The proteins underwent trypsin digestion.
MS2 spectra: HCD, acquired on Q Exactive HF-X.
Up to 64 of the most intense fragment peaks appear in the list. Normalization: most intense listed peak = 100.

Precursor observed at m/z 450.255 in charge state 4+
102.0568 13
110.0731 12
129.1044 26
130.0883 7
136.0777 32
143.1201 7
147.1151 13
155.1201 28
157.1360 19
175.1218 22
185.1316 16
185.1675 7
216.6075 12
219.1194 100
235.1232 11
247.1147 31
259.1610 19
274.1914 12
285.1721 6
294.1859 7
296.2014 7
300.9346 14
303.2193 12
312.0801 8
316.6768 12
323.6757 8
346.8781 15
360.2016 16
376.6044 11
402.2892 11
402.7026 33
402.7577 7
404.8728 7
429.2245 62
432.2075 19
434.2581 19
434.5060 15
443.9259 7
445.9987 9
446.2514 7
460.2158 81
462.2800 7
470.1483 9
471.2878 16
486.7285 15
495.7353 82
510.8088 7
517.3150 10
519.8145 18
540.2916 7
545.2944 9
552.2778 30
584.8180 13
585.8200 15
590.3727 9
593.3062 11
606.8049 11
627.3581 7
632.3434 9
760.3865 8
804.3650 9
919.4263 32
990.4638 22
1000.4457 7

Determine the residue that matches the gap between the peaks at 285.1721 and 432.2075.
Measured gap 147.0354 versus residue mass 147.0354: a match to methionine (M) with oxidation.

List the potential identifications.
RQM[+15.9949]ITNPHTISSIKR - firm, 99%

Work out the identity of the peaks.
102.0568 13 ?
110.0731 12 H immonium
129.1044 26 ?
130.0883 7 ?
136.0777 32 ?
143.1201 7 ?
147.1151 13 ?
155.1201 28 ?
157.1360 19 ?
175.1218 22 y1
185.1316 16 ?
185.1675 7 ?
216.6075 12 b3^2
219.1194 100 ?
235.1232 11 ?
247.1147 31 ?
259.1610 19 ?
274.1914 12 ?
285.1721 6 b2
294.1859 7 ?
296.2014 7 ?
300.9346 14 ?
303.2193 12 y2
312.0801 8 ?
316.6768 12 ?
323.6757 8 b5^2
346.8781 15 y9^3
360.2016 16 ?
376.6044 11 ?
402.2892 11 ?
402.7026 33 ?
402.7577 7 y7^2
404.8728 7 ?
429.2245 62 b7^2
432.2075 19 b3
434.2581 19 precursor-64^4
434.5060 15 precursor-64^4+i
443.9259 7 ?
445.9987 9 precursor-17^4
446.2514 7 precursor-17^4+i
460.2158 81 ?
462.2800 7 y8-18^2
470.1483 9 ?
471.2878 16 y8^2
486.7285 15 ?
495.7353 82 ?
510.8088 7 y9-18^2
517.3150 10 ?
519.8145 18 y9^2
540.2916 7 ?
545.2944 9 b4
552.2778 30 ?
584.8180 13 ?
585.8200 15 ?
590.3727 9 y5
593.3062 11 ?
606.8049 11 ?
627.3581 7 y11^2
632.3434 9 ?
760.3865 8 b6
804.3650 9 ?
919.4263 32 ?
990.4638 22 ?
1000.4457 7 ?